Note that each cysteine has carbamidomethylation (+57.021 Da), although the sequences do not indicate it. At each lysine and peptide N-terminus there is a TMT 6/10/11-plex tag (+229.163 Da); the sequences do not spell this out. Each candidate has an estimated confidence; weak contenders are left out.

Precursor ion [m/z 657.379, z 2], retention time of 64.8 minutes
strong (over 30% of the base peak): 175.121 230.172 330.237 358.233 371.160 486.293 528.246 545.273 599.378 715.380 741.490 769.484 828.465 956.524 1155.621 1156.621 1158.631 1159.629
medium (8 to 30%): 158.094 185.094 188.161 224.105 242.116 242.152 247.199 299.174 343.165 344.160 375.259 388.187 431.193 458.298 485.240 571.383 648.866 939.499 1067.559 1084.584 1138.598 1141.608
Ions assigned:
y1 175.121
y5 545.273
y7 715.380
y8 828.465
y9 956.524
b1 358.233
b2 486.293
b3 599.378
b5 769.484
y1-NH3 158.094
y3-NH3 344.160
y4-NH3 431.193
y5-NH3 528.246
y9-NH3 939.499
a1 330.237
a2 458.298
a3 571.383
a5 741.490
parent-NH3 2+ 648.866
internal-PS 185.094
internal-PSG-H2O 224.105
internal-PSG 242.116
internal-QL 242.152
internal-QLG 299.174
internal-PSGE 371.160
tag ion 230.172
Putative peptide: QQLGIPSGER - 99%
Taxon: Desulfitobacterium hafniense
Residues the ladder does not order: G4-I5, P6-E9

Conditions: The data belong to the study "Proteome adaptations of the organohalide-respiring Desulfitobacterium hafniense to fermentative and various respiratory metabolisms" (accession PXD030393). The sample material stems from Desulfitobacterium hafniense DCB-2. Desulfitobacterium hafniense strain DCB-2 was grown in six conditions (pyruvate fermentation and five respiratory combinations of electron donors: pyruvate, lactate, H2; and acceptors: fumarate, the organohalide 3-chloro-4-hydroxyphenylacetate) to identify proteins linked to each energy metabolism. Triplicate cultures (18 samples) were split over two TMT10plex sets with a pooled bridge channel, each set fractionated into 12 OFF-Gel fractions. Sample details: strain: DCB-2; material: cells; extract: OFF-Gel peptide fraction; fraction: 07. Proteins were subjected to digestion with trypsin. Fragmentation: HCD; instrument: Orbitrap Fusion Lumos.